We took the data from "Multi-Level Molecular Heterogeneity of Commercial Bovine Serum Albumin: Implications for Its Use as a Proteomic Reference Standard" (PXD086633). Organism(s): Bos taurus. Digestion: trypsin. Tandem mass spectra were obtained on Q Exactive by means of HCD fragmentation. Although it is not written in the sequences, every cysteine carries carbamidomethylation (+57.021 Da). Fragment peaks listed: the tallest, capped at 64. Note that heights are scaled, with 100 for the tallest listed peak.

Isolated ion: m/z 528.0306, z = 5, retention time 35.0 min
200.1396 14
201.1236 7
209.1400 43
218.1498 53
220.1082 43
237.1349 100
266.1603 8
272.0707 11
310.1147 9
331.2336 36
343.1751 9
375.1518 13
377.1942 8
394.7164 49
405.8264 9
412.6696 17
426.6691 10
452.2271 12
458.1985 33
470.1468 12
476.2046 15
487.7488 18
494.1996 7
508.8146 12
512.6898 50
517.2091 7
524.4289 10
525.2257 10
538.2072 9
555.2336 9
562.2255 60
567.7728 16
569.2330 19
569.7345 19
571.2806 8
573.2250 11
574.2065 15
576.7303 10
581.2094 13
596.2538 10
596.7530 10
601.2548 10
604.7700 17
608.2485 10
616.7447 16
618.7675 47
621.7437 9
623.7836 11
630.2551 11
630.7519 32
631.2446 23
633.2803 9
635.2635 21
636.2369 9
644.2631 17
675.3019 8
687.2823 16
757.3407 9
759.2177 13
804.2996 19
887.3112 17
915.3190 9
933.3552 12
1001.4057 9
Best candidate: VHKECCHGDLLECADDRADLAK, carrying an aluminium ion in place of three protons (+23.958 Da) at an undetermined site - probable
Fragment matches: {"y(2)-H2O": 200.1396, "y(2)-NH3": 201.1236, "a(2)": 209.1400, "y(2)": 218.1498, "b(2)": 237.1349, "internal HK": 266.1603, "internal HGD": 310.1147, "y(3)": 331.2336, "internal DRA": 343.1751, "b(9)+++": 375.1518, "y(7)++": 394.7164, "y(8)++": 452.2271, "internal ADDR": 458.1985, "internal CHGD": 470.1468, "b(7)++": 476.2046, "y(9)++": 487.7488, "precursor-H2O^5": 524.4289, "internal HKEC": 555.2336, "b(9)++": 562.2255, "b(10)++": 618.7675, "y(11)-H2O++": 635.2635, "y(11)++": 644.2631, "b(11)++": 675.3019, "y(13)++": 757.3407}